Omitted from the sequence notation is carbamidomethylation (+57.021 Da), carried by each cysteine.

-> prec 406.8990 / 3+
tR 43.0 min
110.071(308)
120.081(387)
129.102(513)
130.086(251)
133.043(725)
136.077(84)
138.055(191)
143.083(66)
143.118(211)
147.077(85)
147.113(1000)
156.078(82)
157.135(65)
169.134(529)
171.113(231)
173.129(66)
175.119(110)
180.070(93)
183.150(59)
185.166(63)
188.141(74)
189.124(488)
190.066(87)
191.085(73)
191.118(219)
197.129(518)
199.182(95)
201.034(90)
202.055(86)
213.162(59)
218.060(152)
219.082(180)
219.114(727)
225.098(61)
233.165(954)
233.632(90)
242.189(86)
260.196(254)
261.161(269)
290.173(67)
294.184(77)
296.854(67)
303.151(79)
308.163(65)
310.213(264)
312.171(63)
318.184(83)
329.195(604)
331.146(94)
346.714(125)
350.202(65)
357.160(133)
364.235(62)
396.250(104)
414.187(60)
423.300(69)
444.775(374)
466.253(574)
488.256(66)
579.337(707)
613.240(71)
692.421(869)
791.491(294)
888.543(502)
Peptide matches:
1) LGCPVIIHPGR | firm
Mods: only the fixed ones
Elemental formula: C54H91N17O13S
Precursor mass error: +4.0 ppm
Intensity explained: 44%
Cleavages seen: 8 of 10
Residues whose order the peaks leave open: L1-G2, P9-G10
Fragment matches:
- 175.119: y1
- 329.195: y3
- 466.253: y4
- 233.632: y4²⁺
- 579.337: y5
- 290.173: y5²⁺
- 692.421: y6
- 346.714: y6²⁺
- 791.491: y7
- 396.250: y7²⁺
- 888.543: y8
- 444.775: y8²⁺
- 296.854: y8³⁺
- 171.113: b2
- 331.146: b3
- 312.171: y3-NH3
- 143.118: a2
- 303.151: a3
- 310.213: int. PVI
- 357.160: int. CPV
- 364.235: int. IIH
- 423.300: int. PVII
- 110.071: H immonium
- 133.043: C(cam) immonium

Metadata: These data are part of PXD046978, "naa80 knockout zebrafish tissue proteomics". Biological source: Danio rerio. The sample: material: gut; genotype: wild type. The enzyme used for digestion was trypsin. The mass spectrometer used was Orbitrap Exploris 480, with HCD as the fragmentation method.